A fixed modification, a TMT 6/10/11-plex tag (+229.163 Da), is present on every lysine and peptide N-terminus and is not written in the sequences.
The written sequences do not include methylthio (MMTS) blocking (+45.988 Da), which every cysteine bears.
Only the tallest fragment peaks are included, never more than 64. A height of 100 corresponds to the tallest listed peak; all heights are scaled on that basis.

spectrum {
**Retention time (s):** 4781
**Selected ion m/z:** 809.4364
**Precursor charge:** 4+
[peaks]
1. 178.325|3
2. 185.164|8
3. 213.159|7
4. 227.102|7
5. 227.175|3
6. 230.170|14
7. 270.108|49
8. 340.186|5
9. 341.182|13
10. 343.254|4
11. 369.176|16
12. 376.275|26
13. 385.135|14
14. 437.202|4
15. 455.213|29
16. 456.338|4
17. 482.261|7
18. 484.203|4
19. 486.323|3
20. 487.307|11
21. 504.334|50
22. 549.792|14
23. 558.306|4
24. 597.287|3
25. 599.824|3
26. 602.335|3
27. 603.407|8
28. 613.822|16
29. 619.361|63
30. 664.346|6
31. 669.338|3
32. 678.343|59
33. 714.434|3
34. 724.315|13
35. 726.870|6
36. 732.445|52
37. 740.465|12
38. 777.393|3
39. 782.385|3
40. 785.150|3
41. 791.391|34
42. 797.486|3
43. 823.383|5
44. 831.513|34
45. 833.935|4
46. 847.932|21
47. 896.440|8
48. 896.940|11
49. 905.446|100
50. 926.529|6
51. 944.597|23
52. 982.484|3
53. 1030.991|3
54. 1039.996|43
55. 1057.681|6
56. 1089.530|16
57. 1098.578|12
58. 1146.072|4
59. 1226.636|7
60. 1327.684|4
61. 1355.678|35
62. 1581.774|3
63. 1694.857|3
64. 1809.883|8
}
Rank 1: ILFHGEGDQEPELDPGDVIIVLDQK
Reliability: secure
Other contenders: none close
PTMs: only the fixed ones
Precursor mass error: -1.9 ppm
Matched intensity: 93%
Bonds covered: 22 of 24
From protein: DnaJ homolog subfamily A member 4 (Dnaja4, Q9JMC3)
Protein's organism: Mus musculus
Measured neutral mass: 3233.716 Da
Order not shown by the fragments: G7-D8, P15-G16
Interpreted peaks:
| m/z | ion |
|---|---|
| 185.16 | internal VI-CO |
| 213.16 | internal VI |
| 227.10 | internal EP |
| 227.18 | internal II |
| 230.17 | cleaved tag |
| 270.11 | internal DPG |
| 340.19 | internal PEL |
| 343.25 | b1 |
| 369.18 | internal PGDV |
| 376.28 | y1 |
| 385.14 | internal DPGD |
| 455.21 | internal PELD |
| 456.34 | b2 |
| 482.26 | internal PGDVI |
| 484.20 | internal QEPE |
| 486.32 | y2-H2O |
| 487.31 | y2-NH3 |
| 504.33 | y2 |
| 549.79 | b8²⁺ |
| 602.34 | y3-NH3 |
| 603.41 | b3 |
| 613.82 | b9²⁺ |
| 619.36 | y3 |
| 669.34 | b10-H2O²⁺ |
| 678.34 | b10²⁺ |
| 714.43 | y4-H2O |
| 726.87 | b11²⁺ |
| 732.45 | y4 |
| 740.47 | b4 |
| 782.39 | b12-H2O²⁺ |
| 791.39 | b12²⁺ |
| 797.49 | b5 |
| 831.51 | y5 |
| 847.93 | b13²⁺ |
| 896.44 | b14-H2O²⁺ |
| 896.94 | b14-NH3²⁺ |
| 905.45 | b14²⁺ |
| 926.53 | b6 |
| 944.60 | y6 |
| 982.48 | b16²⁺ |
| 1030.99 | b17-H2O²⁺ |
| 1040.00 | b17²⁺ |
| 1057.68 | y7 |
| 1089.53 | b18²⁺ |
| 1098.58 | b8 |
| 1146.07 | b19²⁺ |
| 1226.64 | b9 |
| 1327.68 | a10 |
| 1355.68 | b10 |
| 1581.77 | b12 |
| 1694.86 | b13 |
| 1809.88 | b14 |

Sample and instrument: The sample analysed here came from Mus musculus. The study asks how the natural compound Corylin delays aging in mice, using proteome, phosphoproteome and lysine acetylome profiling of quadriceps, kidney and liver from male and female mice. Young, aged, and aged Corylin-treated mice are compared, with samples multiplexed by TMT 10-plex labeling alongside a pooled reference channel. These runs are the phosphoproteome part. Digestion: trypsin. For these measurements the instrument was Orbitrap Fusion Lumos.